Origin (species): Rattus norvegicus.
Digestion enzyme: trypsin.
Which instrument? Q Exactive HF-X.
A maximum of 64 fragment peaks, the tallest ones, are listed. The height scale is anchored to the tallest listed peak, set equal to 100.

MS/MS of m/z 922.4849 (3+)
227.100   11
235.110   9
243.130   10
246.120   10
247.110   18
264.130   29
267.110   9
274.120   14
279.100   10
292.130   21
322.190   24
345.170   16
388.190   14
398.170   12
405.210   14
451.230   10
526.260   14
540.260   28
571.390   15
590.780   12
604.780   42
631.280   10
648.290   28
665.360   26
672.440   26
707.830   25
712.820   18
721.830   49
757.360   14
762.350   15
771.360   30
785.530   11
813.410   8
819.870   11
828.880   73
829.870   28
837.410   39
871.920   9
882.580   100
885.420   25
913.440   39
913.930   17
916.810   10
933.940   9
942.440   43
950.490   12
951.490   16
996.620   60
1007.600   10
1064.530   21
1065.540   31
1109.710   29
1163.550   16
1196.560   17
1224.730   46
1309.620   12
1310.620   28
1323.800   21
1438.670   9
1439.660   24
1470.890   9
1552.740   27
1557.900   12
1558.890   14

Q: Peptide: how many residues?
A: A total of 24 residues.

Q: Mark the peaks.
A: 235.110 int. SF | 267.110 int. EH | 345.170 b3 | 540.260 b9^2 | 571.390 y5 | 604.780 b10^2 | 648.290 b11^2 | 672.440 y6 | 712.820 b12-H2O^2 | 721.830 b12^2 | 762.350 b13-H2O^2 | 771.360 b13^2 | 785.530 y7 | 813.410 b7 | 819.870 b14-H2O^2 | 828.880 b14^2 | 882.580 y8 | 885.420 b15^2 | 916.810 precursor-NH3^3 | 933.940 b16-NH3^2 | 942.440 b8 | 996.620 y9 | 1109.710 y10 | 1224.730 y11 | 1323.800 y12 | 1470.890 y13 | 1557.900 y14 | 1558.890 y14 isotope

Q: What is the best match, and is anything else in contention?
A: GMRPNKEEHESFVDINPLTGIILR, secure

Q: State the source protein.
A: Lysosome membrane protein 2 (Scarb2, P27615), residues 355 to 378.

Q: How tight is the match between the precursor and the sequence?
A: The error is -0.1 ppm relative to the theoretical m/z of 922.4850.

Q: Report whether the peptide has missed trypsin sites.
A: 1 left uncut: after K6.